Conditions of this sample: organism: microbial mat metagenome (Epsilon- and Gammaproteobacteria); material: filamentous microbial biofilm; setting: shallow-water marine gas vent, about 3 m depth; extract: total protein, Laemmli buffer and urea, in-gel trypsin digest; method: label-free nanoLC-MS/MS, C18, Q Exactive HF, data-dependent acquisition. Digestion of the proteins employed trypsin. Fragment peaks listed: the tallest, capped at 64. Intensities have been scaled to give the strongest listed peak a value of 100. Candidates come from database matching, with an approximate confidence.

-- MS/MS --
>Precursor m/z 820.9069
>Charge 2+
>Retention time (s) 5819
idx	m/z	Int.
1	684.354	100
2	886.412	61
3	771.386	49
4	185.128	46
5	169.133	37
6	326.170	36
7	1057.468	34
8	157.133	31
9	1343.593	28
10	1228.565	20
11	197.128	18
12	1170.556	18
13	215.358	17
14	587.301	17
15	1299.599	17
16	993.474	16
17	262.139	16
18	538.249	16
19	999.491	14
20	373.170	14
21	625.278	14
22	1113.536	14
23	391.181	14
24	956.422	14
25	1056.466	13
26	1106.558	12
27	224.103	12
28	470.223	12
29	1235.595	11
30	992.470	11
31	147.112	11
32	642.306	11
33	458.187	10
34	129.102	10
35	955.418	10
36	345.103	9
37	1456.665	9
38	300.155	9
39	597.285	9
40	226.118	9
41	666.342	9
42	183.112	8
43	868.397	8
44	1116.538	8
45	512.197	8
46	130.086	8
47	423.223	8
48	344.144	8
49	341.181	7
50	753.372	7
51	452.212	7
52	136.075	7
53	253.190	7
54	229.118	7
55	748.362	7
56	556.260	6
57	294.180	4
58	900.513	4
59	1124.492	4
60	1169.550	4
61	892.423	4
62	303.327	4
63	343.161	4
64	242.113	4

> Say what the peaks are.
147.112 y1 +K
262.139 y2 +D
391.181 y3 +E
587.301 y5 +PV
684.354 y6 +P
771.386 y7 +S
886.412 y8 +D
999.491 y9 +I
1113.536 y10 +N
1228.565 y11 +D
1343.593 y12 +D
1456.665 y13 +L
185.128 b2 +IA
642.306 b6
129.102 y1-H2O
130.086 y1-NH3
373.170 y3-H2O
666.342 y6-H2O
753.372 y7-H2O
868.397 y8-H2O
625.278 b6-NH3
157.133 a2
169.133 int(PV-CO)
197.128 int(PV)
229.118 int(LD)
294.180 int(PPV)
300.155 int(ALD)
326.170 int(PVE)
343.161 int(DNI)
344.144 int(LDD)
345.103 int(DDN)
423.223 int(PPVE)
458.187 int(LDDN)
538.249 int(PPVED)

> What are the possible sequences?
IALDDNIDSPPVEDK
ID confidence: almost certain, 99%